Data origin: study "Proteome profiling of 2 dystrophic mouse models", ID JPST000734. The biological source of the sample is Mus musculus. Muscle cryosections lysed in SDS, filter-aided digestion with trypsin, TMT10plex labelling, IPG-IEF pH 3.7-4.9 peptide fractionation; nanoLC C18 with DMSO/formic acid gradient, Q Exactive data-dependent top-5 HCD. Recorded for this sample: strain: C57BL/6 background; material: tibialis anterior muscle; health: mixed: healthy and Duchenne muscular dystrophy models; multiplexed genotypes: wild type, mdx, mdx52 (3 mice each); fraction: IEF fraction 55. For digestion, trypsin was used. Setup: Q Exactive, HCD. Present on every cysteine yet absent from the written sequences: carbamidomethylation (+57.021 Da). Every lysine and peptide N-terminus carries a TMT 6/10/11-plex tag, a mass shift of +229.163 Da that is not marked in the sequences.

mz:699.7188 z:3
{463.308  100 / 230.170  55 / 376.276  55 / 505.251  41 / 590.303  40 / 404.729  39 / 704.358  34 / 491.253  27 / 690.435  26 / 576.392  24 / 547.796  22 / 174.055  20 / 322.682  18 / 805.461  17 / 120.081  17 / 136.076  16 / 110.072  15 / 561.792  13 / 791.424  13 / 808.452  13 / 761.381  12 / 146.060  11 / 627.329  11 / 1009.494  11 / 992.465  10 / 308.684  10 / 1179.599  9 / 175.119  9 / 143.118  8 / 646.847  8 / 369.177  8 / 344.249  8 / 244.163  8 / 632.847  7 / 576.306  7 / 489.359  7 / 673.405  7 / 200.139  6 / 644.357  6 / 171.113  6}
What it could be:
1. REEFW(+31.99)LGLDNLSK [90%]
Intensity explained: 70%
Bonds covered: 10 of 12
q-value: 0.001
Protein match: Tenascin (Tnc, Q80YX1)
Residues: 1960-1972
Protein's organism: Mus musculus
Order not fixed by the main ion series: R1-E3
Peak assignments:
y2 463.308
intact tag 230.170
y1 376.276
b5 2+ 505.251
b7 2+ 590.303
b9 2+ 704.358
y4 690.435
y3 576.392
b3 2+ 322.682
y5 805.461
immonium F 120.081
b6 2+ 561.792
b4 791.424
b10 2+ 761.381
b3-NH3 627.329
b5 1009.494
b5-NH3 992.465
b7 1179.599
int(LG-CO) 143.118
b8 2+ 646.847
y4-NH3 673.405
b3 644.357
int(LG) 171.113